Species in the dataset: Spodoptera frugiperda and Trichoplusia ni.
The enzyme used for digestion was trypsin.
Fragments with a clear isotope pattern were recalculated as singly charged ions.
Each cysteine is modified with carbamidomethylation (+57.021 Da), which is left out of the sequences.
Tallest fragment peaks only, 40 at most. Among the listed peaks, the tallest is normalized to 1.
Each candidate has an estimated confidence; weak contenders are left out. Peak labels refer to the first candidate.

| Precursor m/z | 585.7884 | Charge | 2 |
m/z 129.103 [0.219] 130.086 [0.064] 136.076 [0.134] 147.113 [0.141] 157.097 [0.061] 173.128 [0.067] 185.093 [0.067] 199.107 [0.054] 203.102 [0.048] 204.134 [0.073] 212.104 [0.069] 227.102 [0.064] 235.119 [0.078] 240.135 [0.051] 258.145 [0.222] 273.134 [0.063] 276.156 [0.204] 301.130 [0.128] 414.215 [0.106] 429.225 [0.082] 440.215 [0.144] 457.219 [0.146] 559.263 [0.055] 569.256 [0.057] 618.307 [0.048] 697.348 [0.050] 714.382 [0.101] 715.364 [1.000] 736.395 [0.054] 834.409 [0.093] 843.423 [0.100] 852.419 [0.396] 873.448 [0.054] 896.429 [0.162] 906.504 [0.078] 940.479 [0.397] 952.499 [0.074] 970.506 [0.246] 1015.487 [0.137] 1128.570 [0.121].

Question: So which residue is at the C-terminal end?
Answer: The residue is lysine (K).

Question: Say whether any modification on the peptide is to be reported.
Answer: The answer is no.

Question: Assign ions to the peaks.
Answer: y1 (147.113); y2 (204.134); y6 (714.382); y7 (843.423); y8 (940.479); y1-18 (129.103); y1-17 (130.086); a2 (203.102); imm Y (136.076)

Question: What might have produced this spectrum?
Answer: ETPETFYVGK
Confidence in the match: 99%